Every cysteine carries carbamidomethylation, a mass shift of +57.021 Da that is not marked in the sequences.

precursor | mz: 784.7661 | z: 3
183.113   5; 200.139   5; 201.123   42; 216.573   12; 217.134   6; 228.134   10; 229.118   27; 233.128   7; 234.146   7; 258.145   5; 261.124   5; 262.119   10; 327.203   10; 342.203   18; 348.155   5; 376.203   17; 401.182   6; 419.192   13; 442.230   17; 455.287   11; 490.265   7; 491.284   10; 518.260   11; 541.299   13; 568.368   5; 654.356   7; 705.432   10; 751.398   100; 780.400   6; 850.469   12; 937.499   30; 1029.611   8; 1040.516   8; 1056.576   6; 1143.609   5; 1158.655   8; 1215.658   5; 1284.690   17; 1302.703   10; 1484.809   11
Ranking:
1. DIILLHPGGIEGSLSVPYSAVSK	secure
Modifications: none; Mass error: +1.2 ppm; Explained intensity: 76%; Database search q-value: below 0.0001; Stretches of unproven order: D1-I2, P7-I10, G12-S13, P17-Y18, S19-V21, S22-K23
Assigned peaks: a2 at 201.123 | internal GGI at 228.134 | b2 at 229.118 | internal PY-CO at 233.128 | y2 at 234.146 | internal GSL at 258.145 | internal PY at 261.124 | b3 at 342.203 | internal PYS at 348.155 | y7²⁺ at 376.203 | internal PYSA at 419.192 | b4 at 455.287 | y5 at 491.284 | internal PYSAV at 518.260 | b5 at 568.368 | b6 at 705.432 | y7 at 751.398 | y8 at 850.469 | y9 at 937.499 | b10 at 1029.611 | b11 at 1158.655 | b13-H2O at 1284.690 | b13 at 1302.703 | b15-H2O at 1484.809

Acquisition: The sample under study is from Giardia duodenalis assemblage B. The sample: strain: WBC6; material: trophozoites; genotype: wild type (untransfected); medium: modified TYI-S-33. Proteolysis: trypsin. Spectra from Q Exactive HF, fragmentation method HCD.